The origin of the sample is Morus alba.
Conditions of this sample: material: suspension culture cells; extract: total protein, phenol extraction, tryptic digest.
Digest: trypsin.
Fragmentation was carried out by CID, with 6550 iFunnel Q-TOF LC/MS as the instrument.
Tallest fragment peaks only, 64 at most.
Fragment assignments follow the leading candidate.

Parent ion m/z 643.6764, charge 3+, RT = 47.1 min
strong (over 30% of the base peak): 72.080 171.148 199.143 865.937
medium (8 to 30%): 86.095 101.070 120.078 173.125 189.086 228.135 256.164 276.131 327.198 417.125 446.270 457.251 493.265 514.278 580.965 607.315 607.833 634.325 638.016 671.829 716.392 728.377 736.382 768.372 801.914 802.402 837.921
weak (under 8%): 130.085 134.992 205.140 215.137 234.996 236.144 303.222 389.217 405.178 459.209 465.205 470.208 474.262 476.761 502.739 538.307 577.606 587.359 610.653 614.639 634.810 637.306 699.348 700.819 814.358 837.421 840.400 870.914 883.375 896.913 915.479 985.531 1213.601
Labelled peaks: 985.531 [y_9] | 493.265 [y_9²⁺] | 1213.601 [y_12 +GGN] | 607.315 [y_12²⁺] | 671.829 [y_13²⁺ +E] | 728.377 [y_14²⁺ +L] | 801.914 [y_15²⁺ +F] | 837.421 [y_16²⁺ +A] | 865.937 [y_17²⁺ +G] | 915.479 [y_18²⁺ +V] | 199.143 [b_2 +VV] | 256.164 [b_3 +G] | 327.198 [b_4 +A] | 474.262 [b_5 +F] | 587.359 [b_6 +L] | 716.392 [b_7 +E] | 130.085 [y_1-NH3] | 171.148 [a_2] | 446.270 [a_5] | 228.135 [internal-VGA] | 276.131 [internal-GAF] | 389.217 [internal-GAFL] | 72.080 [imm. V] | 86.095 [imm. L/I] | 120.078 [imm. F] | 837.921 [y_16²⁺ M+1]
Candidates, best first:
1) VVGAFLEGGNPDENKAIAK (prob. 90%)
Elemental formula: C85H137N23O28; Share of listed intensity explained: 68%; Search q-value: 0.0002; Precursor neutral mass: 1928.007 Da; Residues the ladder does not order: G8-N10, P11-K19